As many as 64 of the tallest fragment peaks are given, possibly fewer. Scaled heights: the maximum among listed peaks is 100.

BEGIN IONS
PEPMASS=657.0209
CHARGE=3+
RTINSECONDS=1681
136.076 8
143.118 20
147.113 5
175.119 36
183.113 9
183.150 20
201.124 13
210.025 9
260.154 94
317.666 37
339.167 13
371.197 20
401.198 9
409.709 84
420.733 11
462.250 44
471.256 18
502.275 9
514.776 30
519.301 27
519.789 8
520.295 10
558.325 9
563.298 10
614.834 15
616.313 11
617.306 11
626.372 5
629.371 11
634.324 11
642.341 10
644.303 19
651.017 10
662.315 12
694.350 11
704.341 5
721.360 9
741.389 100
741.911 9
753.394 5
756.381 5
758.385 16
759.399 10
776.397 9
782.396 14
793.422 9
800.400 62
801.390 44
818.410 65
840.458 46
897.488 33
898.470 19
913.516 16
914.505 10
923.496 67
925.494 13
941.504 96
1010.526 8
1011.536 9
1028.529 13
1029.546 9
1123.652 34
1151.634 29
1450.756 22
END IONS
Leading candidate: (cam)-IGRIEDVTPIPSDSTRR
Certainty: 0.45
Other possibilities: IGRIE(cam)DVTPIPSDSTRR [0.10]; none of these [0.45]
Identified fragments for the first candidate:
mz,ion
143.12,a1
175.12,y1
183.11,int. VT-H2O
201.12,int. VT
260.15,y4++
317.67,y5++
371.20,b6++
401.20,y7-NH3++
409.71,y7++
420.73,b7++
462.25,b8-H2O++
471.26,b8++
502.28,y4-NH3
514.78,y9++
519.30,y4
519.79,b9++
614.83,y11++
616.31,y5-H2O
617.31,y5-NH3
634.32,y5
644.30,int. PSDSTR
651.02,parent-H2O+++
704.34,y6-NH3
721.36,y6
741.39,b6
793.42,y14++
800.40,y7-H2O
801.39,y7-NH3
818.41,y7
840.46,b7
913.52,a8
923.50,b8-H2O
941.50,b8
1010.53,y9-H2O
1011.54,y9-H2O iso1
1123.65,a10
1151.63,b10
1450.76,b13

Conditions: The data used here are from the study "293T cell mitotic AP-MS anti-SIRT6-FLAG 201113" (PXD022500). The biological source of the sample is Homo sapiens. Sample details: strain: HEK293T; material: cells; treatment: paclitaxel (mitotic arrest); time: mitosis; medium: DMEM with 10% fetal bovine serum; extract: anti-FLAG immunoprecipitation, in-gel digest. Proteins were subjected to digestion with trypsin. Acquisition: HCD on Q Exactive HF.